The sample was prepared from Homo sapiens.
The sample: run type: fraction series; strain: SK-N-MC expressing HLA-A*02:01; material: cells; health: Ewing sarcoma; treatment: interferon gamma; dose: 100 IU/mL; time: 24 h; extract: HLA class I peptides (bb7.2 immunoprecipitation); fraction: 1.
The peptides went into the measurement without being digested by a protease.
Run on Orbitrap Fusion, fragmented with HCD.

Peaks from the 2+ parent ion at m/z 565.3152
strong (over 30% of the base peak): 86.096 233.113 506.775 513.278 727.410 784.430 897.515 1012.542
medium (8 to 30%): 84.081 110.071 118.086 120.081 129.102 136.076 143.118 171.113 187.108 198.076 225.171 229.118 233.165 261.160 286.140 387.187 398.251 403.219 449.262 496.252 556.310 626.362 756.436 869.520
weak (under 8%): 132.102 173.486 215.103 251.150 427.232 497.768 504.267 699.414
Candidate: RIQDLTGLDV
Match confidence: 99%
Modifications: none
Elemental formula: C48H84N14O17
Error: +1.7 ppm
Explained intensity: 82%
Bonds covered: 7 of 9
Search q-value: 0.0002
Protein: Prolyl 4-hydroxylase subunit alpha-1 (P4HA1, P13674)
Fragment matches: 118.086 [y1]; 233.113 [y2]; 403.219 [y4]; 504.267 [y5]; 398.251 [b3]; 513.278 [b4]; 626.362 [b5]; 727.410 [b6]; 784.430 [b7]; 897.515 [b8]; 449.262 [b8^2]; 1012.542 [b9]; 506.775 [b9^2]; 215.103 [y2-18]; 496.252 [b4-17]; 497.768 [b9-18^2]; 699.414 [a6]; 756.436 [a7]; 869.520 [a8]; 556.310 [parent-18^2]; 143.118 [internal GL-28]; 171.113 [internal GL]; 229.118 [internal DL]; 286.140 [internal GLD]; 387.187 [internal DLTG]; 86.096 [imm. L/I]